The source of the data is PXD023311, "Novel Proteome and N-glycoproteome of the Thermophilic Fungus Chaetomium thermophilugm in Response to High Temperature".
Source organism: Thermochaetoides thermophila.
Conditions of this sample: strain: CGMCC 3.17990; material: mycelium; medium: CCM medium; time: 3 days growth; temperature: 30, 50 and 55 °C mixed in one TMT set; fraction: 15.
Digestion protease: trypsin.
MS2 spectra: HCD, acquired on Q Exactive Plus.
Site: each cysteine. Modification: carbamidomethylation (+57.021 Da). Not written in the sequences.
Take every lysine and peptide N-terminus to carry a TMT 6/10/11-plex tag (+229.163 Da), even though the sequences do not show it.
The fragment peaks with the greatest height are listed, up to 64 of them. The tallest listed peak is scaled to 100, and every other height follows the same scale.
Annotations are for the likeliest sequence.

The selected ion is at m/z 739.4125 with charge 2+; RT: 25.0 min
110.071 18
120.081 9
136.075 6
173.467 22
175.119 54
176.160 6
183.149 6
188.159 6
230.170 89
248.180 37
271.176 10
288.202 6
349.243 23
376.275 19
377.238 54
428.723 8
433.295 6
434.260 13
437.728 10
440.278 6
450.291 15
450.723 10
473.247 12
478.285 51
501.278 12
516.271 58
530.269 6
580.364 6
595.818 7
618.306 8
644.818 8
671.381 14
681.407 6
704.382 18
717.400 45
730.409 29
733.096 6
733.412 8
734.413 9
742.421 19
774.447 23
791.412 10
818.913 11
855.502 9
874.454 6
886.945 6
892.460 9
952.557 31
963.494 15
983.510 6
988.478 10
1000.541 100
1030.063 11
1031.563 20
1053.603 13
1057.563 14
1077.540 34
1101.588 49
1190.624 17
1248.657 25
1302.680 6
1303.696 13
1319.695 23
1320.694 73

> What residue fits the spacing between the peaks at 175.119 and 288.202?
Delta = 113.083; match: leucine or isoleucine (L/I) (residue mass 113.084).

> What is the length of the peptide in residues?
11 amino acid residues.

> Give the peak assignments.
175.119 y1 +R, 288.202 y2 +L, 774.447 y7, 1000.541 y9 +PE, 1101.588 y10 +T, 377.238 b1 +F, 478.285 b2 +T, 704.382 b4 +PE, 791.412 b5 +S, 892.460 b6 +T, 963.494 b7 +A, 1077.540 b8 +N, 1190.624 b9 +L, 1303.696 b10 +L, 271.176 y2-NH3, 983.510 y9-NH3, 874.454 b6-H2O, 349.243 a1, 450.291 a2, 730.409 parent-H2O++, 120.081 imm. F, 230.170 tag ion

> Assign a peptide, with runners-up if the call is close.
FTPESTANLLR
Confidence: near certain, 99%